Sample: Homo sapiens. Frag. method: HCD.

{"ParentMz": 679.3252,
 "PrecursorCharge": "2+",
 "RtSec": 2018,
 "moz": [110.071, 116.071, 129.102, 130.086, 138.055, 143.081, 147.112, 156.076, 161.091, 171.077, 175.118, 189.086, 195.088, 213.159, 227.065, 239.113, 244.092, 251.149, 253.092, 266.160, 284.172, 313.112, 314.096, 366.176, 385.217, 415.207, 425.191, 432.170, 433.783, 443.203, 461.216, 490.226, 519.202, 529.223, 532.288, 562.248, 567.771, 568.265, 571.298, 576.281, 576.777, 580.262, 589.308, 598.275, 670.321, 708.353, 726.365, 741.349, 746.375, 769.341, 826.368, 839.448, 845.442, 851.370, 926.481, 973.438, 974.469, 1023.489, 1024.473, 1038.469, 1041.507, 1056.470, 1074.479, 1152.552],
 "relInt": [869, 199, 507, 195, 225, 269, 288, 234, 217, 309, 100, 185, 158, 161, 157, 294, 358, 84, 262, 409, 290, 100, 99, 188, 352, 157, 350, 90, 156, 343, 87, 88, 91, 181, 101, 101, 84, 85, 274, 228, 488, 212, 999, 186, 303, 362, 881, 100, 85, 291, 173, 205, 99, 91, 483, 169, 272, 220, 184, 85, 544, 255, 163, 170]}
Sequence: STQDSLHGFTHK, 99%
Error: -4.7 ppm; Intensity explained: 72%; Bond coverage: 10 of 11; Protein match: BBSome complex member BBS1 (BBS1, Q8NFJ9); Residues: 306-317; Protein's organism: Homo sapiens; Measured neutral mass: 1356.636 Da; Order taken from the database: S1-T2
Explained peaks:
m/z 147.112: y1
m/z 284.172: y2
m/z 385.217: y3
m/z 532.288: y4
m/z 589.308: y5
m/z 726.365: y6
m/z 839.448: y7
m/z 926.481: y8
m/z 1041.507: y9
m/z 189.086: b2
m/z 432.170: b4
m/z 519.202: b5
m/z 769.341: b7
m/z 826.368: b8
m/z 973.438: b9
m/z 1074.479: b10
m/z 129.102: y1-H2O
m/z 130.086: y1-NH3
m/z 266.160: y2-H2O
m/z 571.298: y5-H2O
m/z 708.353: y6-H2O
m/z 1023.489: y9-H2O
m/z 1024.473: y9-NH3
m/z 576.281: y10-H2O 2+
m/z 576.777: y10-NH3 2+
m/z 171.077: b2-H2O
m/z 1056.470: b10-H2O
m/z 161.091: a2
m/z 741.349: a7
m/z 670.321: p-H2O 2+
m/z 195.088: internal HG
m/z 239.113: internal TH
m/z 244.092: internal QD
m/z 251.149: internal LH
m/z 443.203: internal HGFT
m/z 110.071: imm. H